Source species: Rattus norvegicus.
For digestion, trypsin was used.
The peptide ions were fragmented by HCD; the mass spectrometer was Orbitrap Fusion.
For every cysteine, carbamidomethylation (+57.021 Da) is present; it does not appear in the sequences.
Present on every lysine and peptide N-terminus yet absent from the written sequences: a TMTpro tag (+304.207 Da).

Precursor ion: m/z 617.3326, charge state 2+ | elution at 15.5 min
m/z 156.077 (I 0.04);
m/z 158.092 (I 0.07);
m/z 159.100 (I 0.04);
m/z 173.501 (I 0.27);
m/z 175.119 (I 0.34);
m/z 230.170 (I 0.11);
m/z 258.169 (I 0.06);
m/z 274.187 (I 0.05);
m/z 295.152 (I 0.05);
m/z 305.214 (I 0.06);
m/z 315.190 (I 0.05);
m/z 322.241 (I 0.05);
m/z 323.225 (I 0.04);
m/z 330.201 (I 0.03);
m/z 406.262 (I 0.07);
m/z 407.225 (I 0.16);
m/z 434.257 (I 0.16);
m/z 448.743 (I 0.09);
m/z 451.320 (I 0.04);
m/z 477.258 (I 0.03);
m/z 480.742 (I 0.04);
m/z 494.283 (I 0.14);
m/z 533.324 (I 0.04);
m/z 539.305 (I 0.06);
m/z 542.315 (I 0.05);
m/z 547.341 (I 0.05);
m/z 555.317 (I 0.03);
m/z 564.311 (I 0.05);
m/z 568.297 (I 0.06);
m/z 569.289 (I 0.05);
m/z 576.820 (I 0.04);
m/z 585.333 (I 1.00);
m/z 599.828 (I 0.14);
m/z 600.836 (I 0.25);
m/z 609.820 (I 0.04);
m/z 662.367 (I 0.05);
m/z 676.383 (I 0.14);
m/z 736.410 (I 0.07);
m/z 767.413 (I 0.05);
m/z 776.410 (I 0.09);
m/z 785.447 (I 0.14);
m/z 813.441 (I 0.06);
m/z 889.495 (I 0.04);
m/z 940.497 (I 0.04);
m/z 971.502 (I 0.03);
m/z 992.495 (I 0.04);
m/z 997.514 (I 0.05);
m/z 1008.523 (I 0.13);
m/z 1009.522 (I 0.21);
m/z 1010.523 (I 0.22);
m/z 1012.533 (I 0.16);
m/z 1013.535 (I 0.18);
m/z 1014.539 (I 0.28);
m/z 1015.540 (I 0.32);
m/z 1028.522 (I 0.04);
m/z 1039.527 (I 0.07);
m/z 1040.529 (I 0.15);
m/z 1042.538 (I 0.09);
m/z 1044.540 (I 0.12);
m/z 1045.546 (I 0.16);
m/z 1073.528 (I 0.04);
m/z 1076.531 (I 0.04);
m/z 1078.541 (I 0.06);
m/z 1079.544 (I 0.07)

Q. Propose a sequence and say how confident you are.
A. ELEHM[+15.9949]VR
Conf.: 98%

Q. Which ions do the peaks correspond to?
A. 585.33 -> precursor-64^2 | 175.12 -> y1 | 434.26 -> b1 | 407.23 -> b4^2 | 785.45 -> a4 | 676.38 -> b3 | 494.28 -> y4-64 | 158.09 -> y1-17 | 406.26 -> a1 | 736.41 -> y6-64 | 305.21 -> cleaved tag | 813.44 -> b4 | 274.19 -> y2 | 547.34 -> b2 | 480.74 -> b5^2

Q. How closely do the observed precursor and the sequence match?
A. The mass error is -0.1 ppm, as the calculated m/z is 617.3327.

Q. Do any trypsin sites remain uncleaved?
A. No missed cleavages.

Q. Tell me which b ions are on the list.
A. b1, b2, b3, b4 and b5.